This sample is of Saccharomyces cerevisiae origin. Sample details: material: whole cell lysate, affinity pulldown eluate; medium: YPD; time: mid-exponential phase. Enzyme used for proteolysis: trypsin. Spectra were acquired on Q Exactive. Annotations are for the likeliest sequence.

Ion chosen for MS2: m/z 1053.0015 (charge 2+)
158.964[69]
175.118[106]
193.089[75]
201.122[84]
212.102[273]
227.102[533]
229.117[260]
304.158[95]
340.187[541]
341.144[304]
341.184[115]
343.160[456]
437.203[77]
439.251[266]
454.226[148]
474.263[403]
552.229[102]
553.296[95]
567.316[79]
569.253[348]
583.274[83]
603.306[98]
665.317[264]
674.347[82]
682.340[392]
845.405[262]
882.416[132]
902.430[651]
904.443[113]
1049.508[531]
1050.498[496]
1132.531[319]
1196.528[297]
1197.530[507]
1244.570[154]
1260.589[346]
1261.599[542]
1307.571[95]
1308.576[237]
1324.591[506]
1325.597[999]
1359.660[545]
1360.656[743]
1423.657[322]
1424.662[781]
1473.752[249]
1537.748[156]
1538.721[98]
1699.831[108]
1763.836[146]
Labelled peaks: 175.118 is y(1) | 304.158 is y(2) | 474.263 is y(4) | 603.306 is y(5) | 674.347 is y(6) | 845.405 is y(8) | 902.430 is y(9) | 1049.508 is y(10) | 1196.528 is y(11) | 1324.591 is y(12) | 1423.657 is y(13) | 229.117 is b(2) | 343.160 is b(3) | 569.253 is b(5) | 682.340 is b(6) | 1260.589 is b(11) | 1132.531 is y(11)-CH4SO | 1307.571 is y(12)-NH3 | 1359.660 is y(13)-CH4SO | 552.229 is b(5)-NH3 | 665.317 is b(6)-NH3 | 201.122 is a(2) | 340.187 is internal PEI | 341.144 is internal ENP | 439.251 is internal PEIV | 454.226 is internal NPEI | 1360.656 is y(13)-CH4SO M+1
Assignment: VENPEIVQM[+15.9949]FGGNAEGLER
Posterior probability: 0.99
Runners-up: none found
Modifications: oxidation on M9; Chemical formula: C89H141N25O32S; Mass error: -0.5 ppm; From protein: 1,3-beta-glucan synthase component FKS1 (FKS1, P38631); Measured neutral mass: 2103.988 Da